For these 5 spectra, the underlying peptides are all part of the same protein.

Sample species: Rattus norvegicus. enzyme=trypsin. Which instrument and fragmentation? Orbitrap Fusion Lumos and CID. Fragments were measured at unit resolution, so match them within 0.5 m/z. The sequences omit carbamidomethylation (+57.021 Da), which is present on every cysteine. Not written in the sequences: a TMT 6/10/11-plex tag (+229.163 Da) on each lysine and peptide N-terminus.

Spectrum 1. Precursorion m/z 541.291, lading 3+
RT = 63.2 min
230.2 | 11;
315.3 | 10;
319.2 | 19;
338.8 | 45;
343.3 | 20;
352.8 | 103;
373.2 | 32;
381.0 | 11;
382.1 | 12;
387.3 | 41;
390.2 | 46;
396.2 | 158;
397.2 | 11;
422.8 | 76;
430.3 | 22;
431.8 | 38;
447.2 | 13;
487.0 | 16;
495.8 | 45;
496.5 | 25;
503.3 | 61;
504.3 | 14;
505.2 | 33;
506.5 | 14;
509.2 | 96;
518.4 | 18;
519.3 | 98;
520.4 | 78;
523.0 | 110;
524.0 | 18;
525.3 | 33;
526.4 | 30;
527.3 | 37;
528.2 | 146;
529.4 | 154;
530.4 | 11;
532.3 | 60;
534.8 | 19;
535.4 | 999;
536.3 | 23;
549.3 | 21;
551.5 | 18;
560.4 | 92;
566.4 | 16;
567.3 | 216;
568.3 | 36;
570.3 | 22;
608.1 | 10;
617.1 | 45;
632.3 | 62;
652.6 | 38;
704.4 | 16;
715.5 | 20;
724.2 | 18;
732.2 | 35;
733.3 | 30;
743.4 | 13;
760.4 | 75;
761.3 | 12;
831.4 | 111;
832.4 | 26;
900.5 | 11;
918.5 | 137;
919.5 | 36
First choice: LSHHSAQELAGSR
Reliability: 99%
Matched peaks: 343.3: b1; 352.8: b4(2+) or y10(3+); 390.2: y4; 396.2: b5(2+); 430.3: b2; 431.8: b6(2+); 495.8: b7(2+); 503.3: y5; 504.3: y5 isotope; 519.3: y10-H2O(2+); 528.2: y10(2+); 535.4: precursor-H2O(3+); 560.4: b8(2+); 567.3: b3; 568.3: b3 isotope; 632.3: y6; 652.6: b10(2+); 760.4: y7; 761.3: y7 isotope; 831.4: y8; 832.4: y8 isotope; 918.5: y9; 919.5: y9 isotope

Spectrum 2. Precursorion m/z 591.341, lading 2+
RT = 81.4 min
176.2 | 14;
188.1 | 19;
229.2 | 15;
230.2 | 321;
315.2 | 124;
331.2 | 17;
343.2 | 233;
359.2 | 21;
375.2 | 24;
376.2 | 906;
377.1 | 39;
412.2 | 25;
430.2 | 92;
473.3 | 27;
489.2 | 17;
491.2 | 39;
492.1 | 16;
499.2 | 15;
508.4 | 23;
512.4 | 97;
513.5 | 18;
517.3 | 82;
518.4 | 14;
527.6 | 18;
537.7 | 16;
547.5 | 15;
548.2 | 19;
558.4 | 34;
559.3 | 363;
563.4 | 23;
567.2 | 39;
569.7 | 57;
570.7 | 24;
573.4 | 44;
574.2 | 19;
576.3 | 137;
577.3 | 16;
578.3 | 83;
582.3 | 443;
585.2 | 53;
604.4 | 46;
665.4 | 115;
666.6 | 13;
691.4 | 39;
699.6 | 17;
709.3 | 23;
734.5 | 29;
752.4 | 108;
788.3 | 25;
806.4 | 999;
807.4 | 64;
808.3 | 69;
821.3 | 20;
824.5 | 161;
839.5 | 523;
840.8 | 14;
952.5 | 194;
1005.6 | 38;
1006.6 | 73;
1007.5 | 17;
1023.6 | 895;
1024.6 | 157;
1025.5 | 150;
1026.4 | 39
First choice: LSSSSDK
Reliability: 99%
Matched peaks: 315.2: a1; 343.2: b1; 359.2: y1-NH3; 376.2: y1; 377.1: y1 isotope; 412.2: b2-H2O; 430.2: b2; 473.3: y2-H2O; 491.2: y2; 492.1: y2 isotope; 517.3: b3; 518.4: b3 isotope; 576.3: a4; 578.3: y3; 582.3: precursor-H2O(2+); 604.4: b4; 665.4: y4; 666.6: y4 isotope; 691.4: b5; 734.5: y5-H2O; 752.4: y5; 788.3: b6-H2O; 806.4: b6; 807.4: b6 isotope; 839.5: y6

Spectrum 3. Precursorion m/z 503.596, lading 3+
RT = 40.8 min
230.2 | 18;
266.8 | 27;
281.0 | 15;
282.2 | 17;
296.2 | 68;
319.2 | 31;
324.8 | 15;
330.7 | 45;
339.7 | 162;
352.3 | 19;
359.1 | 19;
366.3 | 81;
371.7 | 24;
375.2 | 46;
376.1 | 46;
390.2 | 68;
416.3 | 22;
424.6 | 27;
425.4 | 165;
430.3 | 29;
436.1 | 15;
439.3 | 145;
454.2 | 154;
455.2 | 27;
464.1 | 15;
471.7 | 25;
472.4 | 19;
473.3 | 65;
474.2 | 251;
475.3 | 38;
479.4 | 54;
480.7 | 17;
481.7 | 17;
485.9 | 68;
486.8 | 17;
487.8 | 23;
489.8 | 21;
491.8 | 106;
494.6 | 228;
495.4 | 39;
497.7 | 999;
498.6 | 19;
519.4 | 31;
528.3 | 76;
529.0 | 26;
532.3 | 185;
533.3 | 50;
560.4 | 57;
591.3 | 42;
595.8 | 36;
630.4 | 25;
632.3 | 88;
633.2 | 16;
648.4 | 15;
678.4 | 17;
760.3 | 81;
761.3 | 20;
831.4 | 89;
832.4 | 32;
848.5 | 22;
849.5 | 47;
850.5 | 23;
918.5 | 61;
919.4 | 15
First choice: SHHSAQELAGSR
Reliability: 99%
Matched peaks: 296.2: b3(2+); 319.2: y3; 339.7: b4(2+); 366.3: b5-H2O(2+); 375.2: b5(2+); 390.2: y4; 416.3: y8(2+); 439.3: b6(2+); 454.2: b2; 455.2: b2 isotope; 497.7: precursor-H2O(3+); 528.3: y10(2+); 560.4: b8(2+); 591.3: b3; 595.8: b9(2+); 632.3: y6; 633.2: y6 isotope; 760.3: y7; 761.3: y7 isotope; 831.4: y8; 832.4: y8 isotope; 918.5: y9; 919.4: y9 isotope

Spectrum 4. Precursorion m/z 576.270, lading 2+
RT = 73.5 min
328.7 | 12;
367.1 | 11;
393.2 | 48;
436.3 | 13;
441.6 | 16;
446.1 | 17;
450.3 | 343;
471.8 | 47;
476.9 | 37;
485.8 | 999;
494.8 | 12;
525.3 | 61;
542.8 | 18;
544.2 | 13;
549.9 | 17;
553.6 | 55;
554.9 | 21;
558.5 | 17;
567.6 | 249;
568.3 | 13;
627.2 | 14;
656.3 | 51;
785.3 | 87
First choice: GTHMENAY
Reliability: 98%
Matched peaks: 367.1: y3; 393.2: b5(2+); 450.3: b6(2+); 485.8: b7(2+); 525.3: b3; 567.6: precursor-H2O(2+); 656.3: b4; 785.3: b5

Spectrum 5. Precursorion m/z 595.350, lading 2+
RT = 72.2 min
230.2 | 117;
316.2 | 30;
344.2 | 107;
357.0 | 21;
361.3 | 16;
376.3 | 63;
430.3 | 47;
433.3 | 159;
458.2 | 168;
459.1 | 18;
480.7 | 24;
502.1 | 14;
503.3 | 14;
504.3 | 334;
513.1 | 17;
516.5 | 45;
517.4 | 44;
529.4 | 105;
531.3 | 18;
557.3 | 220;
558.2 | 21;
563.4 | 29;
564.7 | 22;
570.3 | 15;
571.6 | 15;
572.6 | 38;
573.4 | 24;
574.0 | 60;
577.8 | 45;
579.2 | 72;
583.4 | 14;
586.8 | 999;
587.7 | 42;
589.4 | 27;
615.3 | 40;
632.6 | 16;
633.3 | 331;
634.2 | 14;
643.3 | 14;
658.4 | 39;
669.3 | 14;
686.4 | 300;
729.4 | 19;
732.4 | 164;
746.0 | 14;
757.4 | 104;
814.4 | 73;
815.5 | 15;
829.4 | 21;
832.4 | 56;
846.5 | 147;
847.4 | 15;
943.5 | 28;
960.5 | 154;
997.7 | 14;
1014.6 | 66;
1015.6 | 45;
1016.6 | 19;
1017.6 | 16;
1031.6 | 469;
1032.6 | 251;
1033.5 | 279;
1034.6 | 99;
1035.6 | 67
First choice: NNVEAGK
Reliability: 99%
Matched peaks: 316.2: a1; 344.2: b1; 376.3: y1; 430.3: a2; 433.3: y2; 458.2: b2; 459.1: b2 isotope; 504.3: y3; 529.4: a3; 557.3: b3; 558.2: b3 isotope; 586.8: precursor-H2O(2+); 615.3: y4-H2O; 633.3: y4; 634.2: y4 isotope; 658.4: a4; 686.4: b4; 732.4: y5; 757.4: b5; 814.4: b6; 815.5: b6 isotope; 829.4: y6-NH3; 846.5: y6; 847.4: y6 isotope

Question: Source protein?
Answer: Hydroxymethylglutaryl-CoA synthase, mitochondrial (Hmgcs2, P22791).

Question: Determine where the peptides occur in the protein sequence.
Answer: NNVEAGK (77-83), GTHMENAY (232-239), LSSSSDK (321-327), LSHHSAQELAGSR (394-406), SHHSAQELAGSR (395-406).

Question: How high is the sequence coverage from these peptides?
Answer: Covered residues: 35/508 (7%).